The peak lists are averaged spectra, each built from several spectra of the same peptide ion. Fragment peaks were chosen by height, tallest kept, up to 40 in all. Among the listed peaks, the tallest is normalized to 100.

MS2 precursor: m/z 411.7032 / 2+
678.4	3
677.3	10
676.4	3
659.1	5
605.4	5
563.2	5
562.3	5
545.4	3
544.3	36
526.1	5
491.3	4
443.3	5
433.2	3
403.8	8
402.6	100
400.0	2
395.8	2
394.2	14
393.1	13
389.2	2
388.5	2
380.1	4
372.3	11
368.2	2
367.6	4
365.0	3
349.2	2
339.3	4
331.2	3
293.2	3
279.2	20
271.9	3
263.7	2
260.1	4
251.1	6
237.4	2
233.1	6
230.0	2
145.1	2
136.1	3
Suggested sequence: YDTAPQK [0.98]
Calculated monoisotopic mass: 821.3919 Da
Bond coverage: 4 of 6
Source protein: Respiratory supercomplex factor 2 homolog C1565.01 (rcf2, Q9P3B2)
Residues: 132-138
Organism: Schizosaccharomyces pombe
Order not shown by the fragments: Y1-D2, P5-Q6
Fragment matches: prec-H2O^2 402.6; y5 544.3; b2 279.2; y3 372.3; a2 251.1; y4 443.3; b3 380.1; b4-H2O 433.2; y5 13C 545.4; b6 676.4

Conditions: The biological material was derived from Schizosaccharomyces pombe. Fragmentation | CID. Fragment tolerance: 0.5 m/z.